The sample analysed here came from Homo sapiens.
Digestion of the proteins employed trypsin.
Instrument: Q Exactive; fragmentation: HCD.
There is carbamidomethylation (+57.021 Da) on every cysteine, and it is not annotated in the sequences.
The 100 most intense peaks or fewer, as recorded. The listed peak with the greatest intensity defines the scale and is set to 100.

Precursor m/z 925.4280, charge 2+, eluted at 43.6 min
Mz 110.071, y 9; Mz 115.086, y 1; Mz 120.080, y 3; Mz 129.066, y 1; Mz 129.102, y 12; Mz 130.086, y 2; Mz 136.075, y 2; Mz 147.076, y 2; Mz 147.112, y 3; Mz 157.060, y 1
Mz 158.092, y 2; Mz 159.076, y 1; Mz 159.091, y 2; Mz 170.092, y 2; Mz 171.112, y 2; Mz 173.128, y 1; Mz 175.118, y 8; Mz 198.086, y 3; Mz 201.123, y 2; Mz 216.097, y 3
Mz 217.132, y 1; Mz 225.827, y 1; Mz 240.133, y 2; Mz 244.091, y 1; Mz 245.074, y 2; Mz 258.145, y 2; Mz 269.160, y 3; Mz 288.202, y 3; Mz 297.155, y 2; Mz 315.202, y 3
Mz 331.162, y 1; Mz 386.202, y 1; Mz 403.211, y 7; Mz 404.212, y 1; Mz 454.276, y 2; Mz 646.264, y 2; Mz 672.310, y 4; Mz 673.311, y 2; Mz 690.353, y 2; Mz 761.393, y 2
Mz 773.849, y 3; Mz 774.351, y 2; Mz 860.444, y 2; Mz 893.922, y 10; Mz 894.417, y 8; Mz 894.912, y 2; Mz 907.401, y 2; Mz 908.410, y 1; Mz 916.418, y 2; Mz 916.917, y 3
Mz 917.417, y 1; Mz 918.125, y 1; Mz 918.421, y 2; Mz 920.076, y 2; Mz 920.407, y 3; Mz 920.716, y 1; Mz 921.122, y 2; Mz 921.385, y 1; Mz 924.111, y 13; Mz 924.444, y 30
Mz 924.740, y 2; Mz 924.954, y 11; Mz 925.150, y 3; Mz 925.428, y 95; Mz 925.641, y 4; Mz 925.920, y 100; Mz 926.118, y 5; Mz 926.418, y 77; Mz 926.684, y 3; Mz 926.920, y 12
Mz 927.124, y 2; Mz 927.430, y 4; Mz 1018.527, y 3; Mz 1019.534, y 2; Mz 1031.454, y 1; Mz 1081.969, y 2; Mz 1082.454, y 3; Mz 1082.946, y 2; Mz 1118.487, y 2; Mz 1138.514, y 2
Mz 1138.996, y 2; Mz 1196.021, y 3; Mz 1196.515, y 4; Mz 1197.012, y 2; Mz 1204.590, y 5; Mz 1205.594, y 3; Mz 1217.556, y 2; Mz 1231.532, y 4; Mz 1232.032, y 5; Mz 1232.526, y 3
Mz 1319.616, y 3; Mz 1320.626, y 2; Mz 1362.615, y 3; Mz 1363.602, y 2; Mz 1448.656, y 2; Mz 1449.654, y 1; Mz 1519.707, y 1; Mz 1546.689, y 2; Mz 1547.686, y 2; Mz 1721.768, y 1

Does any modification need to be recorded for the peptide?
None.

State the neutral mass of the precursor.
(m/z − 1.00728) × 2 = 1848.841 Da.

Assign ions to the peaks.
158.09: y1-NH3
159.09: Imm-W
175.12: y1
240.13: internal-GTV-H2O
244.09: internal-GEG
258.15: internal-GTV
288.20: y2
331.16: b3
646.26: b6
690.35: y5
761.39: y6
916.42: parent-H2O++
916.92: parent-H2O++ 13C
917.42: parent-H2O++ 13C2
925.43: parent++
1018.53: y9
1019.53: y9 13C
1204.59: y11
1205.59: y11 13C
1319.62: y12
1320.63: y12 13C
1448.66: y13
1449.65: y13 13C
1519.71: y14
1721.77: y16

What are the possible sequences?
* KSDAEDGEGTVASWELR: near certain, 99%

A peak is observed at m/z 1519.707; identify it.
The peak at m/z 1519.707 is y14: the last 14 residues (AEDGEGTVASWELR), charge 1+.